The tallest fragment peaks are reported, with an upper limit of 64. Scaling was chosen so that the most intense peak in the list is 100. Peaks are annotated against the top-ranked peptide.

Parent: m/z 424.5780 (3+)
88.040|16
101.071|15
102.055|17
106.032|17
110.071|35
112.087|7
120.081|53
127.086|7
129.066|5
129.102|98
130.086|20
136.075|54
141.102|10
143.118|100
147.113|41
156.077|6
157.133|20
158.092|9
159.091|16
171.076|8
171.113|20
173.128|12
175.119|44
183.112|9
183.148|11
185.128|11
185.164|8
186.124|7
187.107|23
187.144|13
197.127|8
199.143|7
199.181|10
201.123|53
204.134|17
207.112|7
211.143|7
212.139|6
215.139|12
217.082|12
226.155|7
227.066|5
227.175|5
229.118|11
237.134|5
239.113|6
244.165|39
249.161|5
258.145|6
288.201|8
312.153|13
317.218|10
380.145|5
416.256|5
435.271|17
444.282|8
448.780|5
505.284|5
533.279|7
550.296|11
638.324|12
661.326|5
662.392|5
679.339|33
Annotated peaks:
88.040: D immonium
129.102: y1-H2O
130.086: y1-NH3
141.102: b2-H2O 2+
143.118: a1
147.113: y1
171.113: b1
226.155: y2-H2O
244.165: y2
258.145: b4 2+
444.282: y4
Best match: (cam)-LKTDVDVSLPK
Estimated confidence: strong, 85%
Alternative assignments: something unlisted - very weak, 15%
PTMs: carbamidomethylation on the N-terminus; Chemical formula: C56H98N14O19; Monoisotopic mass: 1270.7133 Da; Error: -0.9 ppm; Share of listed intensity explained: 33%; Cleavages seen: 5 of 10; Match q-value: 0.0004; Protein: Neuroblast differentiation-associated protein AHNAK (AHNAK, Q09666); Protein's organism: Homo sapiens; Order not fixed by the main ion series: K2-D4, V5-V7, S8-L9

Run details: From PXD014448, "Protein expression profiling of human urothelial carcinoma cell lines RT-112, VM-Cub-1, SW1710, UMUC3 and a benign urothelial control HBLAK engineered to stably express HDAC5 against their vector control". Sample source (organism): Homo sapiens. Cells lysed in urea/thiourea/CHAPS buffer, proteins stacked in acrylamide gel, in-gel trypsin digestion; label-free LC-MS on Ultimate 3000 RSLC with 2 h gradient and Q Exactive Plus, data-dependent top10; MaxQuant LFQ. Cleavage enzyme: trypsin. Method used for fragmentation: HCD.